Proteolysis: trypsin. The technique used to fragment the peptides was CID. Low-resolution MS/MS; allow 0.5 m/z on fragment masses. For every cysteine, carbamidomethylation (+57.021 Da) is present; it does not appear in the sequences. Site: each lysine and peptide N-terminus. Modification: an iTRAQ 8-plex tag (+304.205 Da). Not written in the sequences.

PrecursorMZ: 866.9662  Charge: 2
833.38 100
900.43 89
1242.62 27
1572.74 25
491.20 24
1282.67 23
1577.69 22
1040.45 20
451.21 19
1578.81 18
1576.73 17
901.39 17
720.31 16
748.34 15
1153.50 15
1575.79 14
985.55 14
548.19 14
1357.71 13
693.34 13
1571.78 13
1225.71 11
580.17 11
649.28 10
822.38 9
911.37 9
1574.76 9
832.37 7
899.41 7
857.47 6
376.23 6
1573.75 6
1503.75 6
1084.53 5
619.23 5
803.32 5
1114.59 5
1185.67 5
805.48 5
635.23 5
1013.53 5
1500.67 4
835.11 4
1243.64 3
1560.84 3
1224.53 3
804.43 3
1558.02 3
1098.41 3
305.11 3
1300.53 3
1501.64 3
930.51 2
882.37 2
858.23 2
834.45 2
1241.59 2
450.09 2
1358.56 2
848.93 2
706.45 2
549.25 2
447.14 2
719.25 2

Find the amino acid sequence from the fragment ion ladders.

The neutral mass is 1731.918 Da for the 2+ precursor at m/z 866.9662.

y ladder (C-terminus first), start = water + proton (19.018):
y1 451.21: +432.19 = K(+304.21)
y2 580.17: +128.96 = E
y3 693.34: +113.17 = L/I
y4 822.38: +129.04 = E
y5 985.55: +163.17 = Y
y6 1114.59: +129.04 = E
y7 1242.62: +128.03 = Q
y8 1357.71: +115.09 = D
From the final y ion to the whole peptide (MH+): 375.22 = A with the terminal +304.21

b ladder, read from the N-terminal end, beginning with a proton (1.007):
b1 376.23: +375.22 = A with the terminal +304.21
b2 491.20: +114.97 = D
b3 619.23: +128.03 = Q
b4 748.34: +129.11 = E
b5 911.37: +163.03 = Y
b6 1040.45: +129.08 = E
b7 1153.50: +113.05 = L/I
b8 1282.67: +129.17 = E
Gap between the last b ion and the whole peptide (MH+, less water): 432.24 = K(+304.21)

Peptide match ADQEYEIEK; calc. mass 1731.914 Da. Telling L from I takes more than these masses.

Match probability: 0.99
Peak labels: 451.21 [y1], 580.17 [y2], 693.34 [y3], 822.38 [y4], 985.55 [y5], 1114.59 [y6], 1242.62 [y7], 1357.71 [y8], 376.23 [b1], 491.20 [b2], 619.23 [b3], 748.34 [b4], 911.37 [b5], 1040.45 [b6], 1153.50 [b7], 1282.67 [b8], 805.48 [y4-NH3], 1224.53 [y7-H2O], 1225.71 [y7-NH3], 720.31 [a4], 1243.64 [y7 isotope], 1358.56 [y8 isotope]